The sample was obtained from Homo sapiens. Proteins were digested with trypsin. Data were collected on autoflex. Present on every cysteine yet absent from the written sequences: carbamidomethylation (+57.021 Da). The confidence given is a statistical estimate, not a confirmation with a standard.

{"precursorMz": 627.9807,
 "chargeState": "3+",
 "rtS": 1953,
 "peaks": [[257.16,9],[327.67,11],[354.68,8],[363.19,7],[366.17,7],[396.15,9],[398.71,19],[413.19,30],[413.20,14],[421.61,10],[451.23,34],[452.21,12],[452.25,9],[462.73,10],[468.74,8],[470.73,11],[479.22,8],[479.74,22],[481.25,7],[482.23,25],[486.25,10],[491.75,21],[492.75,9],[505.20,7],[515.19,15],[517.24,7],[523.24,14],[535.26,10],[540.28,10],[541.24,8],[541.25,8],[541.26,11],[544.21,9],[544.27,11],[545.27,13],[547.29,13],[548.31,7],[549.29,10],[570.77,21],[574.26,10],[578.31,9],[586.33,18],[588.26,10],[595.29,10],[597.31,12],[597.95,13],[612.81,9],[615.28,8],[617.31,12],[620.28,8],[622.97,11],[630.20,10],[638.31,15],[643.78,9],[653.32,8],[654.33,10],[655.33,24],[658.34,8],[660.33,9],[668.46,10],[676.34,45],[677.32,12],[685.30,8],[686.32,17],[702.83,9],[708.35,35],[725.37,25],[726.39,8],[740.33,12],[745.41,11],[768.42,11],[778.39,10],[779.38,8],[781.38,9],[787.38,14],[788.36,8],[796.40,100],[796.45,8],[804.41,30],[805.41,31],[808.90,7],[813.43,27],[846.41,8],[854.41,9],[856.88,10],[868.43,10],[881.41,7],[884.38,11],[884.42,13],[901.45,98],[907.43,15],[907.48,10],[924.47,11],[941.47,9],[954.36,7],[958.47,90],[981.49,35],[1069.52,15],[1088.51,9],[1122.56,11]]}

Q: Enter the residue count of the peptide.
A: Number of residues: 16.

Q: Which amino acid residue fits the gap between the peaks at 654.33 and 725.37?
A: The step is 71.04; alanine (A) has residue mass 71.04 and matches it.

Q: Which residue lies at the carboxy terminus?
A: Arginine, R.

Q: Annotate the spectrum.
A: 257.16 (y2-NH3), 327.67 (b5^2+), 354.68 (b6-NH3^2+), 363.19 (b6^2+), 398.71 (b7^2+), 413.19 (int FHQ), 413.20 (b3), 451.23 (y7^2+), 462.73 (b8^2+), 470.73 (y8-H2O^2+), 479.74 (y8^2+), 482.23 (b9-H2O^2+), 515.19 (int PQEC), 523.24 (b4-H2O), 535.26 (y9-NH3^2+), 541.25 (b4), 547.29 (y4), 570.77 (y10-NH3^2+), 595.29 (b11-NH3^2+), 654.33 (b5), 658.34 (y5-H2O), 676.34 (y5), 708.35 (b6-NH3), 725.37 (b6), 778.39 (b7-H2O), 779.38 (b7-NH3), 787.38 (y6-NH3), 796.40 (b7), 804.41 (y6), 805.41 (y6 M+1), 854.41 (b15^2+), 868.43 (y15-H2O^2+), 884.42 (y7-NH3), 901.45 (y7), 907.43 (b8-NH3), 924.47 (b8), 941.47 (prec^2+), 958.47 (y8), 981.49 (b9), 1069.52 (y9-NH3)

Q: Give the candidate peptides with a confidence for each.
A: QFHQLAAQGPQECLVR
ID confidence: 0.99

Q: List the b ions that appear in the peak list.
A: b3, b4, b5, b6, b7, b8, b9 and b15.

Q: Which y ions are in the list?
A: y4, y5, y6, y7 and y8.

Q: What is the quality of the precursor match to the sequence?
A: m/z (calc) = 627.9845; error = -6.0 ppm.